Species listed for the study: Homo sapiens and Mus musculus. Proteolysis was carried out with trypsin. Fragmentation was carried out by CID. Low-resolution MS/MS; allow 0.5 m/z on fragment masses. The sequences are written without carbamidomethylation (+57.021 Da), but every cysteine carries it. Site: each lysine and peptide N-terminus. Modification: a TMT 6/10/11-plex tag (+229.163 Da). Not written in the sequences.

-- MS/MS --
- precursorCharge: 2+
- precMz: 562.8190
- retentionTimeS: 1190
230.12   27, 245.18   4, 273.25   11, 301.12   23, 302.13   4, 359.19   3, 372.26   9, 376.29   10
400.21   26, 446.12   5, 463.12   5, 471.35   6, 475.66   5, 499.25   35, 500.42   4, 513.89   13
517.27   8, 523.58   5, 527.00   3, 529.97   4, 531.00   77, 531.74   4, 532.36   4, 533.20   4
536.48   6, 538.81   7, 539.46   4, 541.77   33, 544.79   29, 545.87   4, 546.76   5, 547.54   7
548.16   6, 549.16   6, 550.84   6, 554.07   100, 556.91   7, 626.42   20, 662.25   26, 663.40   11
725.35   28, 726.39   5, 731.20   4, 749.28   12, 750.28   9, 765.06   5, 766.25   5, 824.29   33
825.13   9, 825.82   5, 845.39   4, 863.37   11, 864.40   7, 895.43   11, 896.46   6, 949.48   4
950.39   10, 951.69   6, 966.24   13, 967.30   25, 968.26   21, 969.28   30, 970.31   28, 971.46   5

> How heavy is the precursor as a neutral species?
From (m/z − 1.00728) × 2 we get 1123.623 Da.

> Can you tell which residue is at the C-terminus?
Residue: arginine (R).

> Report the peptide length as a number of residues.
A total of 8 residues.

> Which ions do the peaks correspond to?
273.25 -> a1+, 301.12 -> b1+, 372.26 -> a2+, 376.29 -> y3+, 400.21 -> b2+, 446.12 -> y4-NH3+, 463.12 -> y4+, 471.35 -> a3+, 499.25 -> b3+, 500.42 -> b3+ isotope, 554.07 -> prec-H2O++, 626.42 -> y5+, 662.25 -> b4+, 663.40 -> b4+ isotope, 725.35 -> y6+, 726.39 -> y6+ isotope, 731.20 -> b5-H2O+, 749.28 -> b5+, 824.29 -> y7+, 825.13 -> y7+ isotope, 845.39 -> b6-H2O+, 863.37 -> b6+, 864.40 -> b6+ isotope, 950.39 -> b7+

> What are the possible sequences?
- AVVYSNSR - 0.99

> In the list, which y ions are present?
y3, y4, y5, y6 and y7.